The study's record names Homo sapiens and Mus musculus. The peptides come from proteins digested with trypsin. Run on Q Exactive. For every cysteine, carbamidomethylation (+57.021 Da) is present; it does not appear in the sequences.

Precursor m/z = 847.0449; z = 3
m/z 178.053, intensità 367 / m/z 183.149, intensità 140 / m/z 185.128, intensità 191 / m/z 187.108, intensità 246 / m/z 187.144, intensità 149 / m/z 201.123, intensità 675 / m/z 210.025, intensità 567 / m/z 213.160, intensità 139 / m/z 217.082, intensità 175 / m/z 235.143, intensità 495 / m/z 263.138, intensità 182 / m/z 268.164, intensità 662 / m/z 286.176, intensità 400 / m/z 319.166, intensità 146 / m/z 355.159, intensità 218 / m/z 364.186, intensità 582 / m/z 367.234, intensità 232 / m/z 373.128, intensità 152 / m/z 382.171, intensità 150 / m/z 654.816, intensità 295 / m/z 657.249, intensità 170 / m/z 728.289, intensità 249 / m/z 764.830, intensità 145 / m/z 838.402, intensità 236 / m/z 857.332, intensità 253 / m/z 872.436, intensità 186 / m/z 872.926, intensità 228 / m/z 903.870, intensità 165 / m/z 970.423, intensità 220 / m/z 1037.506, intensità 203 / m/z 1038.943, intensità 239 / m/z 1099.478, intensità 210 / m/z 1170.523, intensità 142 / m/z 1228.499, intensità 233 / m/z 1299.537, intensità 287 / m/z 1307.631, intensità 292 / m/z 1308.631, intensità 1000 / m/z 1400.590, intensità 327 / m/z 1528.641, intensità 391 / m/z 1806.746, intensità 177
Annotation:
y3	373.128
y5	657.249
y6	728.289
y7	857.332
y8	970.423
y9	1099.478
y10	1228.499
y11	1299.537
y12	1400.590
y14	1528.641
y14++	764.830
y16	1806.746
y16++	903.870
y19++	1038.943
b2	201.123
b3	364.186
Candidates:
  SIYVGNVDYGATAEELEAHFHGC, probability 0.99
Chemical formula: C111H159N29O38S
Precursor error: +0.3 ppm
Neutral mass: 2538.113 Da
Residues the ladder does not order: S1-I2, G5-V7, D8-Y9, G10-A11, H19-F20, H21-C23